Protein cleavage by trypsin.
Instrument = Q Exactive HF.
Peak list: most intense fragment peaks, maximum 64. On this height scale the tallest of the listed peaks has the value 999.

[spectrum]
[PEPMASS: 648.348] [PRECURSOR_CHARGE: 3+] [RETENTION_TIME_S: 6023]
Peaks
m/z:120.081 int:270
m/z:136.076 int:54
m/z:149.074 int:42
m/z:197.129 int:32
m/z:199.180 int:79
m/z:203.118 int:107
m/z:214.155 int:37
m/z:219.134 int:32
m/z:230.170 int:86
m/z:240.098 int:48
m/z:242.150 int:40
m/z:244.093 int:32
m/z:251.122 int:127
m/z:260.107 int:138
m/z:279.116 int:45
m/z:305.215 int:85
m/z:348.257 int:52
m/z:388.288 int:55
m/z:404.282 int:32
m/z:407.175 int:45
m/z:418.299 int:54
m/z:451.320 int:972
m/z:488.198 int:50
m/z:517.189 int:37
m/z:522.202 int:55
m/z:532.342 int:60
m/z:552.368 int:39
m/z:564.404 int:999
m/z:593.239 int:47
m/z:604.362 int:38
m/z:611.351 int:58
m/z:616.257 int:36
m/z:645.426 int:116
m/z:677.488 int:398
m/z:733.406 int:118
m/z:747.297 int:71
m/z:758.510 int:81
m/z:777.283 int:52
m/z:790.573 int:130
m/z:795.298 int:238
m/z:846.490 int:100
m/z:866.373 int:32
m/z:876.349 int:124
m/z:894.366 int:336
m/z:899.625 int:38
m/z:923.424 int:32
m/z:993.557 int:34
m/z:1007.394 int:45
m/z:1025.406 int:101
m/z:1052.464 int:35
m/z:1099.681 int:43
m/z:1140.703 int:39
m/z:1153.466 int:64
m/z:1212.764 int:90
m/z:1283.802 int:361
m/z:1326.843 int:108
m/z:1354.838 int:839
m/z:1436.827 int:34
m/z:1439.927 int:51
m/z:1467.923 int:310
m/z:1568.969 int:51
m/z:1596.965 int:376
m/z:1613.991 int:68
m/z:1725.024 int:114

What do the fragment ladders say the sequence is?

From precursor m/z 648.348 and charge 3+, the neutral mass comes to 1942.022 Da.

The y-ion series, read from the C-terminus, with a start of 19.018 (water plus a proton):
y1 451.320: +432.302 = K(+304.21)
y2 564.404: +113.084 = L/I
y3 677.488: +113.084 = L/I
y4 790.573: +113.085 = L/I
From the final y ion to the full peptide (MH+): 1152.46 = a gap that this step does not resolve

The b series is read from the N-terminus and starts from a proton (1.007):
b2 279.116: +278.109 = a gap that could be D + Y, or F + M
b3 407.175: +128.059 = Q
b4 522.202: +115.027 = D
b5 593.239: +71.037 = A
b7 795.298: +202.059 = a gap that could be A + M, or D + S
b8 894.366: +99.068 = V
b9 1025.406: +131.040 = M
b10 1153.466: +128.060 = Q

What the steps support is <278.109>QDA<202.059>VMQLLLK[TMTpro]; they leave the rest open. Each L may be isoleucine.

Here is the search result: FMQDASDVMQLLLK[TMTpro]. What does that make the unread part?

FM weighs 278.109, for the gap of 278.109.
SD weighs 202.059, for the gap of 202.059.
The whole peptide comes to 1942.023 Da, against 1942.022 measured.

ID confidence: almost certain
Assignments: 120.081 = F immonium | 214.155 = internal-QL-CO | 242.150 = internal-QL | 244.093 = internal-QD | 251.122 = a2 | 260.107 = internal-MQ | 279.116 = b2 | 305.215 = whole tag | 407.175 = b3 | 451.320 = y1 | 522.202 = b4 | 564.404 = y2 | 593.239 = b5 | 677.488 = y3 | 777.283 = b7-H2O | 790.573 = y4 | 795.298 = b7 | 866.373 = a8 | 876.349 = b8-H2O | 894.366 = b8 | 1007.394 = b9-H2O | 1025.406 = b9 | 1153.466 = b10